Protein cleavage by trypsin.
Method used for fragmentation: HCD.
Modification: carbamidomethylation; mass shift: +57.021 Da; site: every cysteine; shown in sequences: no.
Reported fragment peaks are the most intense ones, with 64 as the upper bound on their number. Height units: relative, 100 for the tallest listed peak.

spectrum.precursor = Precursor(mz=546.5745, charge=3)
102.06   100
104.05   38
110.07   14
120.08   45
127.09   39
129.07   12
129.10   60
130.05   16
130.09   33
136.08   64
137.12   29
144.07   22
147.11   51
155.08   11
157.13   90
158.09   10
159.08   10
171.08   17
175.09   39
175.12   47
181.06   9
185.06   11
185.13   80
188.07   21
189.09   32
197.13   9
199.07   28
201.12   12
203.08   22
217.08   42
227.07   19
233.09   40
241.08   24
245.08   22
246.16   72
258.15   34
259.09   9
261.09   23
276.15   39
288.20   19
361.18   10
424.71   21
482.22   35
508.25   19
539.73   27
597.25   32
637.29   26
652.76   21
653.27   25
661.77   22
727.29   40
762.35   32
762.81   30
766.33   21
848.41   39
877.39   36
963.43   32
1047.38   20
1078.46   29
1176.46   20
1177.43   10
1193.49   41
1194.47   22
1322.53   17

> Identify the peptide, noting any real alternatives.
1. IAMEN[Deamidated]DDGRTEEEK [0.99]

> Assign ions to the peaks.
imm. E 102.06
a2 157.13
b2 185.13
y1-H2O 129.10
y1 147.11
internal EN[Deamidated]-CO 217.08
y10 1193.49
y12^2+ 727.29
internal ME-CO 233.09
y7 848.41
internal AM-CO 175.09
y2 276.15
imm. M 104.05
y8^2+ 482.22
y2-H2O 258.15
y1-NH3 130.09
y8 963.43
y10^2+ 597.25
y13^2+ 762.81
y9 1078.46
y9^2+ 539.73
y11-H2O^2+ M+1 653.27
internal EE-H2O 241.08
internal ME 261.09
internal EN[Deamidated] 245.08
y11^2+ 661.77
internal AM 203.08
y7^2+ 424.71
y11-H2O^2+ 652.76
y10-NH3 1176.46
internal EN[Deamidated]-H2O 227.07
y11 1322.53
internal EE 259.09

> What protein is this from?
Ataxin-2-like protein (ATXN2L, Q8WWM7), residues 313 to 326.

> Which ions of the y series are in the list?
y1, y2, y7, y8, y9, y10, y11, y12 and y13.